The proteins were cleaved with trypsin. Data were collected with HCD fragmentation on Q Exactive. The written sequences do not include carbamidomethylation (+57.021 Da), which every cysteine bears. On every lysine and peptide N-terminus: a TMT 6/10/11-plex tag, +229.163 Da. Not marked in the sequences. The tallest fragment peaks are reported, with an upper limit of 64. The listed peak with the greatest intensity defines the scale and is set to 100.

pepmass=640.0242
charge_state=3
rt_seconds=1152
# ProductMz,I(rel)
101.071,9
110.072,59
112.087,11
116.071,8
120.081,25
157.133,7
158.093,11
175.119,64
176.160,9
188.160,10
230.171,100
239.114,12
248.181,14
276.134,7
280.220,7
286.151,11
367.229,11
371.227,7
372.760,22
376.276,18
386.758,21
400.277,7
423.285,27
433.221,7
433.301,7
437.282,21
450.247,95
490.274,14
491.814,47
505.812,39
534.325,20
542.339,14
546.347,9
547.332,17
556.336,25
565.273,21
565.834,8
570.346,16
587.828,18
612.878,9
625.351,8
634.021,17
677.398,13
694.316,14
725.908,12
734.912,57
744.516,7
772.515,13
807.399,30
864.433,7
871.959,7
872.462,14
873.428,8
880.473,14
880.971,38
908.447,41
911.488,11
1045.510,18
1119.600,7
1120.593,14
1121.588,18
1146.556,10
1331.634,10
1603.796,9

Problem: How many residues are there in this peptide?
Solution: The peptide is 12 residues long.

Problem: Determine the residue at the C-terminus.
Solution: Arginine (R)

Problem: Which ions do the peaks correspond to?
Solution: 101.071 is immonium Q, 110.072 is immonium H, 112.087 is immonium R-NH3, 120.081 is immonium F, 158.093 is y1-NH3, 175.119 is y1, 230.171 is whole tag, 239.114 is int(TH), 276.134 is int(FQ), 286.151 is y2-NH3, 386.758 is b3++, 433.221 is y3-NH3, 437.282 is b4++, 450.247 is y3, 505.812 is b5++, 547.332 is b6-H2O++, 556.336 is b6++, 565.273 is y4, 612.878 is b7++, 634.021 is parent-H2O+++, 677.398 is b8++, 694.316 is y5, 725.908 is b9-H2O++, 734.912 is b9++, 744.516 is a3, 772.515 is b3, 807.399 is y6, 908.447 is y7, 1045.510 is y8, 1146.556 is y9, 1331.634 is y11

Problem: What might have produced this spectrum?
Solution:
#1 KGQTHTLEDFQR: 0.99

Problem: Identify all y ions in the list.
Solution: y1, y3, y4, y5, y6, y7, y8, y9 and y11.

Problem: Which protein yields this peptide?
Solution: 3-hydroxyacyl-CoA dehydrogenase type-2 (HSD17B10, Q99714), residues 105 to 116.

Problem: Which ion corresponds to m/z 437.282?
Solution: At m/z 437.282: b4++, corresponding to the first 4 residues (KGQT), charge 2+.